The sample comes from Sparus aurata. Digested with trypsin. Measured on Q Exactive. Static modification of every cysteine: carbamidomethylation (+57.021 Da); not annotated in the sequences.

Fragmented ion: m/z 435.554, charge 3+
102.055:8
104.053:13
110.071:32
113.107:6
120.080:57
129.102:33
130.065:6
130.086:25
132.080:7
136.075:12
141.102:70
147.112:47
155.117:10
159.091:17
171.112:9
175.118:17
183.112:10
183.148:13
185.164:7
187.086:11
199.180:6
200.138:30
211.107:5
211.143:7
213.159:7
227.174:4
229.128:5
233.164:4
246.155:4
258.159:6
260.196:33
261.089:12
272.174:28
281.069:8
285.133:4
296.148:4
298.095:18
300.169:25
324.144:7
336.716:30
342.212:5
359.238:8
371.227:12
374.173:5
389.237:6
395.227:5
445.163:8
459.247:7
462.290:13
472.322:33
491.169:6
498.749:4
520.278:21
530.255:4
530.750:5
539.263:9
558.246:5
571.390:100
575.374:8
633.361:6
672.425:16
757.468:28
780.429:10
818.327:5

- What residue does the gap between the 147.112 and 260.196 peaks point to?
  The residue mass of leucine or isoleucine (L/I) is 113.084, which matches the gap of 113.084.

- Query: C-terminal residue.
  Lysine, K.

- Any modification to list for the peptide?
  Negative.

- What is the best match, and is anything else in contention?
  NICHFIMEIK (firm, 99%)

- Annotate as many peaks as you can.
  147.112: y1
260.196: y2
389.237: y3
520.278: y4
633.361: y5
780.429: y6
459.247: y7^2+
539.263: y8^2+
129.102: y1-18
130.086: y1-17
371.227: y3-18
530.255: y8-18^2+
530.750: y8-17^2+
211.107: b2-17
200.138: a2
374.173: IME internal
445.163: CHF internal
558.246: ICHF internal
102.055: imm E
104.053: imm M
110.071: imm H
120.080: imm F